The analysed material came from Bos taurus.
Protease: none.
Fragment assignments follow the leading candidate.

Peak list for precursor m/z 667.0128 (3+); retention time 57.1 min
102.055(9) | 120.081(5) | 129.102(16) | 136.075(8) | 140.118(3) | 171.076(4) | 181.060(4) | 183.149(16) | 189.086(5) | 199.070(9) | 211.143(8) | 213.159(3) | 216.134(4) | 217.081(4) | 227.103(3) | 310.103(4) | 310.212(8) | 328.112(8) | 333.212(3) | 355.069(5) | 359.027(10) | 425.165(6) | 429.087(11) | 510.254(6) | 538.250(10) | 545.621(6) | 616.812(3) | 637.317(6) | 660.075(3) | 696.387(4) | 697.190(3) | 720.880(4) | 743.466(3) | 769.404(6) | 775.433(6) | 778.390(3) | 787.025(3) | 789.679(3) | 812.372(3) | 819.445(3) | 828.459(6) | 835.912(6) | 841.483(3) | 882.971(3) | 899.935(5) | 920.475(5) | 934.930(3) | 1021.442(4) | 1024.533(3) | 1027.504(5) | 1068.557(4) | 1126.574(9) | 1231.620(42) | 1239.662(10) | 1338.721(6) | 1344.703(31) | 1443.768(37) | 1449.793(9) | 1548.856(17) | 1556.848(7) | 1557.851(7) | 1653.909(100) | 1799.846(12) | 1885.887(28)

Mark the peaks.
ion	m/z
y3	333.212
y6	696.387
y9	1068.557
y10	1231.620
y11	1344.703
y12	1443.768
y13	1556.848
y14	1653.909
b2	217.081
y15-H2O++	882.971
b2-H2O	199.070
b3-H2O	328.112
b4-H2O	425.165
b5-H2O	538.250
b6-H2O	637.317
a1	102.055
a2	189.086
internal-PI-CO	183.149
internal-PI	211.143
internal-IV	213.159
internal-SK	216.134
internal-EP	227.103
internal-PIV	310.212
imm(Y)	136.075
y13 isotope	1557.851

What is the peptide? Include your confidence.
ESEPIVIYDKEYLSKVS (0.99)

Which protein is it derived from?
Endothelin-converting enzyme 1 (ECE1, P42891), residues 347 to 363 (other genes whose proteins hold it: 1).

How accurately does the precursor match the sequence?
Taking 667.0139 as the calculated m/z, the error equals -1.6 ppm.

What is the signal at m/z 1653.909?
The ion observed at m/z 1653.909 is y14. It represents the last 14 residues (PIVIYDKEYLSKVS), charge 1+.